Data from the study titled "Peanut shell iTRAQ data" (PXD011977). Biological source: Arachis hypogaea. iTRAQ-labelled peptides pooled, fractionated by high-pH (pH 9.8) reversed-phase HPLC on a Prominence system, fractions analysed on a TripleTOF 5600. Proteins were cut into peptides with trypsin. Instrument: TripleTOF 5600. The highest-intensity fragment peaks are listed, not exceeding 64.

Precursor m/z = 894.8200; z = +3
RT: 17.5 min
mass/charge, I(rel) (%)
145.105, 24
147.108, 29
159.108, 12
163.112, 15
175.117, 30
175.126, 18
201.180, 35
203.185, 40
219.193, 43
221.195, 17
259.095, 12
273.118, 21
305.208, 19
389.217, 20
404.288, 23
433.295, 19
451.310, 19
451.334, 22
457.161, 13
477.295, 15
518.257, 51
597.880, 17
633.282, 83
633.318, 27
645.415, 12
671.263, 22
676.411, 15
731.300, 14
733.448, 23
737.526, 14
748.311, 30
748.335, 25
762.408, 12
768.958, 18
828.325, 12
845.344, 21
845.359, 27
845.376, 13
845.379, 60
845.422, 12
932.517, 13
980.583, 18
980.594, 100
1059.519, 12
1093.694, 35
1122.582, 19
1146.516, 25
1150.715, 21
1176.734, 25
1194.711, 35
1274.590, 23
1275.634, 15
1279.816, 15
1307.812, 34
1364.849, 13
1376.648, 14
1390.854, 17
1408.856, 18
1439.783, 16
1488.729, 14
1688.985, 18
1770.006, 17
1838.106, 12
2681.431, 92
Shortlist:
- [iTRAQ8plex]-K[iTRAQ8plex]QDITITGASTLPN[Deamidated]DEVDR: 99%
Modifications: an iTRAQ 8-plex tag on the N-terminus, an iTRAQ 8-plex tag on K1 and deamidation on N14
Calculated mass: 2681.4333 Da
Precursor error: +1.8 ppm
Explained intensity: 46%
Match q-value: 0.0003
Fragment assignments:
175.12,y1
389.22,y3
518.26,y4
633.28,y5
748.31,y6
845.36,y7
1146.52,y10
1274.59,y12
1488.73,y14
737.53,b1
433.30,b2 2+
980.59,b3
1093.69,b4
1194.71,b5
597.88,b5 2+
1307.81,b6
1408.86,b7
733.45,b8 2+
768.96,b9 2+
1838.11,b12
273.12,y2-NH3
828.33,y7-NH3
1176.73,b5-H2O
645.42,b6-H2O 2+
1390.85,b7-H2O
1279.82,a6